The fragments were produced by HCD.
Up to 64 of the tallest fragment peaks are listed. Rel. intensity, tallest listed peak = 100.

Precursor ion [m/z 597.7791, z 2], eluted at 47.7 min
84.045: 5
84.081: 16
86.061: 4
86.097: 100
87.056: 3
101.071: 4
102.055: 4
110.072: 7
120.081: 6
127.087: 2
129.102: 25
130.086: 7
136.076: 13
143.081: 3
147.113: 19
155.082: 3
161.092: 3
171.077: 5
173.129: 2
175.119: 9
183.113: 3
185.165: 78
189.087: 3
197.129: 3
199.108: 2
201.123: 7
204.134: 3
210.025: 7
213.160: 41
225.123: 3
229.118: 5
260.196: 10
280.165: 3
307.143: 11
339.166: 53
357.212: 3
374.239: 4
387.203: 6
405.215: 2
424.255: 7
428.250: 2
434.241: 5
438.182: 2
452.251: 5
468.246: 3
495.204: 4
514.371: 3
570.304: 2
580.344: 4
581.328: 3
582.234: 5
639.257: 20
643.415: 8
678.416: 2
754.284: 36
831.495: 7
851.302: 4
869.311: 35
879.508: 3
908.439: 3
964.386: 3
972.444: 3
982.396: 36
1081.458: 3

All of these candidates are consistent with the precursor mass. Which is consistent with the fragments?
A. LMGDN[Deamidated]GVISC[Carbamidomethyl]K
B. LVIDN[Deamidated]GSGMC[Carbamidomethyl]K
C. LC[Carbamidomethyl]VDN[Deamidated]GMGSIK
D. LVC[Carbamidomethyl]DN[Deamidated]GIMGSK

B.

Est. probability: 99%
Fragment matches: 147.113: y1, 307.143: y2, 438.182: y3, 495.204: y4, 582.234: y5, 639.257: y6, 754.284: y7, 869.311: y8, 982.396: y9, 1081.458: y10, 213.160: b2, 129.102: y1-H2O, 130.086: y1-NH3, 851.302: y8-H2O, 964.386: y9-H2O, 185.165: a2, 201.123: int ID-CO, 229.118: int ID, 84.081: Imm-K-NH3, 86.097: Imm-L/I